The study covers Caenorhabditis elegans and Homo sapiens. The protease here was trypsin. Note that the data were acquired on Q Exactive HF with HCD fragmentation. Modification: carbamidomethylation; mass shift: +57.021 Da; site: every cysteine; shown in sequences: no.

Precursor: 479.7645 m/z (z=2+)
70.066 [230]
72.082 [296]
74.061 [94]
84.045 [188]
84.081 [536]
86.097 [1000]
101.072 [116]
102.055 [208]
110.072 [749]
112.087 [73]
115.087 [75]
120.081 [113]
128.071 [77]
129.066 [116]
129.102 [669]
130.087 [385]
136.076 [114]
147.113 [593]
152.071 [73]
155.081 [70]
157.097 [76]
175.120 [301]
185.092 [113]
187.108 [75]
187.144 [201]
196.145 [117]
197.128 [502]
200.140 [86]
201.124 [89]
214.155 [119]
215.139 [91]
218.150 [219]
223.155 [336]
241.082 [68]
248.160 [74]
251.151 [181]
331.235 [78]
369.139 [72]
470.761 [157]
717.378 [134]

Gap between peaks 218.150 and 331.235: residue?
The gap amounts to 113.085; the matching residue is leucine or isoleucine (L/I) at residue mass 113.084.

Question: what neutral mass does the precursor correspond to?
By the relation M = (m/z − 1.00728) × 2, M is 957.514 Da.

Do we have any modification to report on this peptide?
No, nothing to report.

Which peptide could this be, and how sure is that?
* QIEEQLAK	high

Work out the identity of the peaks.
147.113: y1 +K | 218.150: y2 +A | 331.235: y3 +L | 717.378: y6 +EEQ | 129.102: y1-H2O | 130.087: y1-NH3 | 200.140: y2-H2O | 201.124: y2-NH3 | 101.072: a1 | 214.155: a2 | 470.761: p-H2O++ | 84.045: Imm-E-H2O | 84.081: Imm-K-NH3 | 86.097: Imm-L/I | 102.055: Imm-E

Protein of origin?
Guanine nucleotide-binding protein G(s) subunit alpha (gsa-1, Q7KPV0, Caenorhabditis elegans), residues 24 to 31; the same sequence is also encoded elsewhere (other genes: 1).

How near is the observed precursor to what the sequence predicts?
Theoretical m/z 479.7638; mass error +1.4 ppm.

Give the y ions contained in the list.
y1, y2, y3 and y6.

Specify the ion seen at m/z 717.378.
The ion y6 accounts for m/z 717.378: the last 6 residues (EEQLAK), charge 1+.